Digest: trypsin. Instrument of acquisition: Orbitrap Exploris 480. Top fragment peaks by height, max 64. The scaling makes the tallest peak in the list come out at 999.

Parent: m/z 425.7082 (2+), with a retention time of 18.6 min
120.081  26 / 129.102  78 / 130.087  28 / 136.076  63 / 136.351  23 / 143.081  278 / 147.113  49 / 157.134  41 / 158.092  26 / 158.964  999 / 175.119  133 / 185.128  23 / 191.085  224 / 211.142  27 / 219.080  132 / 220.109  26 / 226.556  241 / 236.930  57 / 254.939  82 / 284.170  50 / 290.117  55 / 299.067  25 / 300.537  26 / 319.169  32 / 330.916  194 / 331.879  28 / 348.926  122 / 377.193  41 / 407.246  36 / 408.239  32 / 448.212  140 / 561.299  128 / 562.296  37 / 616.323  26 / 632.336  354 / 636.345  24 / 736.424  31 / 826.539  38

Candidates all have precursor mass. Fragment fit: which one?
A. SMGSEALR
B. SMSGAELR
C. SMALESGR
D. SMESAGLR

Answer: C (SMALESGR). The number of matched b and y ions is 3 for A, 3 for B, 7 for C and 3 for D.

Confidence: 0.99
Explained peaks: 175.12 is y1, 319.17 is y3, 448.21 is y4, 561.30 is y5, 632.34 is y6, 219.08 is b2, 290.12 is b3, 158.09 is y1-NH3, 191.09 is a2